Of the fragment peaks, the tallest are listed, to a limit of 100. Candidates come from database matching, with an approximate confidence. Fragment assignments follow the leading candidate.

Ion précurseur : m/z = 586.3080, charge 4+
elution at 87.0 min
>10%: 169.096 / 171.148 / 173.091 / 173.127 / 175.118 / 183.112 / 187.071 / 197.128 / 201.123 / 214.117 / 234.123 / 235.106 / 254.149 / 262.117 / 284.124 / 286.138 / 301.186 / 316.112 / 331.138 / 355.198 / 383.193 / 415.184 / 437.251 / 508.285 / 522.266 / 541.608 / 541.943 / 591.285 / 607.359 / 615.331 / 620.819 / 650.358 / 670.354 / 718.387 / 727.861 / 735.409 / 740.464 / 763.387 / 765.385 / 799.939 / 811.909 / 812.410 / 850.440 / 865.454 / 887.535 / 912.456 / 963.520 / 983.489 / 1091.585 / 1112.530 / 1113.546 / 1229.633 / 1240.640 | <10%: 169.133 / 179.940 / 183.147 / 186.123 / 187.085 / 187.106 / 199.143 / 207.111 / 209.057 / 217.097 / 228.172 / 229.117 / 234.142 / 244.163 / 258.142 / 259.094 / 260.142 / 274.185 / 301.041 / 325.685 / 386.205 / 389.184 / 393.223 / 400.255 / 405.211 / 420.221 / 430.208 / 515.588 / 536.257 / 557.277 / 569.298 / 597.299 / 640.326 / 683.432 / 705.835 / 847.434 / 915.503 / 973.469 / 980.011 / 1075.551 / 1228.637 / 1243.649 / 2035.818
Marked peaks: [(171.148, "a2"), (175.118, "y1"), (199.143, "b2"), (228.172, "a3"), (274.185, "y2"), (286.138, "internal VGE"), (316.112, "internal GEE"), (389.184, "internal MKE"), (415.184, "internal VGEE"), (420.221, "y3-NH3"), (437.251, "y3"), (508.285, "y4"), (607.359, "y5"), (718.387, "y6-NH3"), (735.409, "y6"), (799.939, "y13++"), (850.440, "y7"), (865.454, "y14++"), (963.520, "y8"), (983.489, "b9-H2O"), (1075.551, "b19-H2O++"), (1091.585, "y9"), (1113.546, "y19-NH3++"), (1228.637, "y10"), (1229.633, "y10 13C")]
Sequences that fit:
* VVGEEVMKELHQLDQVAYVR, probability 99%
Modified residues: none
Calculated mass: 2341.2100 Da
Error: -3.0 ppm
Backbone bonds with an ion: 13 of 19
Source protein: Transcriptional repressor NrdR (nrdR, A0A0K2G6T1)
Protein positions: 107-126
Organism: Nitrospira moscoviensis

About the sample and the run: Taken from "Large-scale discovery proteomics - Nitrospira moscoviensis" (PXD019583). Organism: Nitrospira moscoviensis. Conditions of this sample: run type: fraction series; strain: M-1; genome: NZ_CP011801.1; material: cells; medium: NOB mineral salts medium with nitrite; setting: membrane bioreactor, steady state; extract: soluble protein fraction, high pH reversed-phase fractionated; fraction: high pH fraction 6. Peptides were produced with trypsin as the protease. The experiment used Q Exactive as its mass spectrometer.